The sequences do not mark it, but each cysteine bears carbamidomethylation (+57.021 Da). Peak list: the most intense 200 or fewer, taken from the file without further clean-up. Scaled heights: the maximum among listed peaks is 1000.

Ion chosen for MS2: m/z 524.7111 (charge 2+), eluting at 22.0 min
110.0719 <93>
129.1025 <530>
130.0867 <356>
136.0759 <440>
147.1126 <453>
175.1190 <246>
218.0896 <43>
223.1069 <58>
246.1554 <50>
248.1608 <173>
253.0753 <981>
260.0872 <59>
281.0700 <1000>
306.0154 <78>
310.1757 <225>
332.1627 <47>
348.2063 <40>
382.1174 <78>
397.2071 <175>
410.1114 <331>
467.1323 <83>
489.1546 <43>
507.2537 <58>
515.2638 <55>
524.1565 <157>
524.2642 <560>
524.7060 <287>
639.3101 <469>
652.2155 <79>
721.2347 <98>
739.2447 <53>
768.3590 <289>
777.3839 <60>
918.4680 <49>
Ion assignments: 147.11 -> y1 +K | 310.18 -> y2 +Y | 397.21 -> y3 +S | 489.15 -> b4 | 652.22 -> b5 +Y | 739.24 -> b6 +S | 129.10 -> y1-H2O | 130.09 -> y1-NH3 | 639.31 -> y5-H2O | 721.23 -> b6-H2O | 136.08 -> imm. Y
Peptide candidates:
1) CACPYSYK, 0.90
PTMs: only the fixed ones; Calculated monoisotopic mass: 1047.4154 Da; Mass error: -7.4 ppm; Bonds covered: 4 of 7; Species: Homo sapiens; Neutral mass: 1047.408 Da

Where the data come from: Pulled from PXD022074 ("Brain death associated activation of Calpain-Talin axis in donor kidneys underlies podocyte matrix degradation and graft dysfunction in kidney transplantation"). Species: Homo sapiens. Sample conditions: run type: fraction series; material: kidney cortex biopsy, pooled; fraction: gel slice 04. For digestion, trypsin was used. The instrument in this experiment was Q Exactive HF.